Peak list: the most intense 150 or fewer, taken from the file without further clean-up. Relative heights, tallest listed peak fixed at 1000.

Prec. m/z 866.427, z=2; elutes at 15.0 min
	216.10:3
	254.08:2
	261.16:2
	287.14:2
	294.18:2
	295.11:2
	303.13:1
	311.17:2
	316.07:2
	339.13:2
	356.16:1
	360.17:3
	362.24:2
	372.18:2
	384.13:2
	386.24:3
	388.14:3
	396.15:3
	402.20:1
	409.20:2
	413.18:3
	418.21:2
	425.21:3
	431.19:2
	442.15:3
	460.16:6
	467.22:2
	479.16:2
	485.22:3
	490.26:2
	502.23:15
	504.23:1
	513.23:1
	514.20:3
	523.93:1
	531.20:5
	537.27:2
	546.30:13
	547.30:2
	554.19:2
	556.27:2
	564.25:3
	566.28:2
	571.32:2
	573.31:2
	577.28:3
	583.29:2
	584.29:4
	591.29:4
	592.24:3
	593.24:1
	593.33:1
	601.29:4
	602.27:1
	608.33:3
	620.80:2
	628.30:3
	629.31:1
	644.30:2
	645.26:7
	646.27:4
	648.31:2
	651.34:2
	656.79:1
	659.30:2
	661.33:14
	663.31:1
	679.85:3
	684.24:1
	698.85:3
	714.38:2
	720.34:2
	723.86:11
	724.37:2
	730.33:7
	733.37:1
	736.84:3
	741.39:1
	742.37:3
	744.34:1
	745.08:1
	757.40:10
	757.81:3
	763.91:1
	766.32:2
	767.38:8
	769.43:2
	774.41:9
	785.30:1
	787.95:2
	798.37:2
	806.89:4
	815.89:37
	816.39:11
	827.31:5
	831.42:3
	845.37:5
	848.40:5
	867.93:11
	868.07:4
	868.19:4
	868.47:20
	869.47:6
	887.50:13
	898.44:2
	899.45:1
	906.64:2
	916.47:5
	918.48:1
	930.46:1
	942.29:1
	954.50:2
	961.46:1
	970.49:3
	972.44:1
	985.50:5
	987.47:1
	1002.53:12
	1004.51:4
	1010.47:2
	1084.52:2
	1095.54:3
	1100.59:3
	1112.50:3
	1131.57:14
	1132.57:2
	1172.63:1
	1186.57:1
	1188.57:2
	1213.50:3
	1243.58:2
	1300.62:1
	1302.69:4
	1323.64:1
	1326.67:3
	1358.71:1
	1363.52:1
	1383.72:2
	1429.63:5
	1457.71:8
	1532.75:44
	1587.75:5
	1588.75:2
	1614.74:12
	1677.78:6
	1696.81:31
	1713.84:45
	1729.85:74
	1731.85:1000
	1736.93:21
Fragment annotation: 261.16 (y(2)) | 546.30 (y(4)) | 661.33 (y(5)) | 774.41 (y(6)) | 887.50 (y(7)) | 1002.53 (y(8)) | 1131.57 (y(9)) | 566.28 (y(9)++) | 651.34 (y(11)++) | 1358.71 (y(12)) | 679.85 (y(12)++) | 1532.75 (y(14)) | 287.14 (b(3)) | 431.19 (b(5)) | 502.23 (b(6)) | 601.29 (b(7)) | 730.33 (b(8)) | 845.37 (b(9)) | 1186.57 (b(12)) | 372.18 (y(3)-H2O) | 644.30 (y(5)-NH3) | 757.40 (y(6)-NH3) | 985.50 (y(8)-NH3) | 714.38 (y(13)-H2O++) | 356.16 (b(4)-H2O) | 413.18 (b(5)-H2O) | 583.29 (b(7)-H2O) | 663.31 (b(13)-NH3++) | 1731.85 (prec) | 547.30 (y(4) 13C) | 1132.57 (y(9) 13C)
Call: AQSSGAVEDILDRENK
How sure: probable, 90%
PTMs: none | Formula: C70H118N22O29 | Calculated mass: 1730.8435 Da | Explained intensity: 68% | Backbone bonds with an ion: 12 of 15 | Observed mass: 1730.839 Da | Order not fixed by the main ion series: A1-Q2, R13-E14, N15-K16

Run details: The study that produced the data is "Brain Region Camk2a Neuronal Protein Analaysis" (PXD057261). The sample derives from Mus musculus. Digested with trypsin. MS used: timsTOF Pro.